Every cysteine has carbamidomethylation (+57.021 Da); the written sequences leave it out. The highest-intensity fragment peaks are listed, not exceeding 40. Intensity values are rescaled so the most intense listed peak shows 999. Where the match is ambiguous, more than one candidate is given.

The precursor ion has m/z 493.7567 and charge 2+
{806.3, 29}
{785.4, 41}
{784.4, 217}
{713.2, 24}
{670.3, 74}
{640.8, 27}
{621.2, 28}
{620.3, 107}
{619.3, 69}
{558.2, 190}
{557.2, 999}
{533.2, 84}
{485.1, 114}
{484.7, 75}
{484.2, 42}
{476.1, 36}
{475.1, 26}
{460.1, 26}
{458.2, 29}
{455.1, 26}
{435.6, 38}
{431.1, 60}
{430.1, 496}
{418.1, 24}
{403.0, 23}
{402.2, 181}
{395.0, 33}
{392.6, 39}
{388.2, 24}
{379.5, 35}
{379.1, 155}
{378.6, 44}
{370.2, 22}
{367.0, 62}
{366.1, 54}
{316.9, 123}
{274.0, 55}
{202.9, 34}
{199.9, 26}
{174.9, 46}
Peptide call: AMNIPADVR 0.99
Mods: none; Molecular formula: C41H71N13O13S; Precursor error: -2.7 ppm; Share of listed intensity explained: 69%; Bonds covered: 6 of 8; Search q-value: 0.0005; Measured neutral mass: 985.499 Da; Residues whose order the peaks leave open: A6-D7, V8-R9
Fragment matches: 202.9 b2; 274.0 y2; 316.9 b3; 392.6 y7^2+; 402.2 a4; 430.1 b4; 431.1 b4 iso1; 458.2 y8^2+; 460.1 y4; 484.7 precursor-18^2+; 557.2 y5; 558.2 y5 iso1; 670.3 y6; 713.2 b7; 784.4 y7; 785.4 y7 iso1

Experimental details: The sample material stems from Rhizobium cf. leguminosarum. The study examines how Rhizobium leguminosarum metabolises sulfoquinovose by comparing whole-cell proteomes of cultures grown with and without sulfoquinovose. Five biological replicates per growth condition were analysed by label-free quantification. Sample conditions: material: whole cell lysate; treatment: sulfoquinovose. Proteins were subjected to digestion with trypsin. How were the spectra acquired? On LTQ Orbitrap Elite, using CID. Fragments were measured at unit resolution, so match them within 0.5 m/z.